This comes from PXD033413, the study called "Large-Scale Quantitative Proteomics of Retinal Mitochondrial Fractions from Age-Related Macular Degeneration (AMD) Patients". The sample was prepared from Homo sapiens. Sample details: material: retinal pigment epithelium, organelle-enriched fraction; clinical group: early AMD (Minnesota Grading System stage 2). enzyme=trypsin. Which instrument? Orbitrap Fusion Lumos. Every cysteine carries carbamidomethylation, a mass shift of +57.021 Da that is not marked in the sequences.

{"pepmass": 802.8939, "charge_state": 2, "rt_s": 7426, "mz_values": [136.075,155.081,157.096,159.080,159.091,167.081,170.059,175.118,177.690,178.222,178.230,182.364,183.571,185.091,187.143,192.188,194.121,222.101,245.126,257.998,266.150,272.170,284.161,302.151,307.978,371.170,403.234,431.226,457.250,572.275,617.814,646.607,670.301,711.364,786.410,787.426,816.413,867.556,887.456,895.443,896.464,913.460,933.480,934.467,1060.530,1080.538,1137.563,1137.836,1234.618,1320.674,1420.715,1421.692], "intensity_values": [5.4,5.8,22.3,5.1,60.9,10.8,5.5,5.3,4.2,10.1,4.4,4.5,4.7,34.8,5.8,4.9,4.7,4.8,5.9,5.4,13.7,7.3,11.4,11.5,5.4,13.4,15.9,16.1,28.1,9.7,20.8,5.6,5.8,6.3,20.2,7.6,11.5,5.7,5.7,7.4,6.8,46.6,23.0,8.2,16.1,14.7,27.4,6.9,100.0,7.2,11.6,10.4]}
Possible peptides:
1) SPWPGFFTLDGQPR | confident, 99%
Molecular formula: C76H105N19O20; Backbone bonds with an ion: 10 of 13; Protein: 2-oxoglutarate dehydrogenase complex component E1 (OGDH, Q02218); Cleavage: one end was not made by the enzyme; Stretches of unproven order: S1-P2, T8-L9, G11-Q12
Labelled peaks: y1 = 175.118, y2 = 272.170, y4 = 457.250, y5 = 572.275, y7 = 786.410, y8 = 933.480, y9 = 1080.538, y10 = 1137.563, y11 = 1234.618, y11²⁺ = 617.814, y12 = 1420.715, b2 = 185.091, b3 = 371.170, b2-H2O = 167.081, a2 = 157.096, internal-PG = 155.081, internal-PGF = 302.151, imm W = 159.091